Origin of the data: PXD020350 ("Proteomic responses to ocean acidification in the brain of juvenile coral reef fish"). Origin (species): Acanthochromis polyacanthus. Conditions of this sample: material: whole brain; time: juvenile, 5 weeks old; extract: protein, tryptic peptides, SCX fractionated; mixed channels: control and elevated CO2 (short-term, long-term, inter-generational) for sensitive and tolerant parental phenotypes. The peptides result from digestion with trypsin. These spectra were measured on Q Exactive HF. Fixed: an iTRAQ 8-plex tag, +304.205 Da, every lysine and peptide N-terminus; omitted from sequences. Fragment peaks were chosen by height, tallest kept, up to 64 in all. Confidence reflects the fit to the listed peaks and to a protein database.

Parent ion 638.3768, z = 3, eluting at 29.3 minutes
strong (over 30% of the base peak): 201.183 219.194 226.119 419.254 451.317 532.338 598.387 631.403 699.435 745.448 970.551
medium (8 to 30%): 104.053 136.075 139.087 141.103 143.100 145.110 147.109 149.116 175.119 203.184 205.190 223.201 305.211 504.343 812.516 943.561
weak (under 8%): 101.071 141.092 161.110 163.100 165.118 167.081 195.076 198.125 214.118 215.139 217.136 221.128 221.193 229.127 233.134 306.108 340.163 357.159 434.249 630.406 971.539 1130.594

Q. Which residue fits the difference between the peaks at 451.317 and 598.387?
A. gap=147.070; residue=phenylalanine (F); residue mass=147.068

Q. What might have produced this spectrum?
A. NIVNPQMITFK
Certainty: confident, 99%
Next best: none

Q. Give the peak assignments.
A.
451.317 y1
598.387 y2
699.435 y3
812.516 y4
943.561 y5
419.254 b1
532.338 b2
631.403 b3
745.448 b4
970.551 b6
504.343 a2
198.125 internal PQ-CO
214.118 internal VN
215.139 internal IT
226.119 internal PQ
340.163 internal NPQ
357.159 internal PQM
101.071 immonium Q
104.053 immonium M
305.211 tag ion

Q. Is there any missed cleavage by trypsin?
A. It has none.

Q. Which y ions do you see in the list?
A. y1, y2, y3, y4 and y5.

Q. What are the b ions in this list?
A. b1, b2, b3, b4 and b6.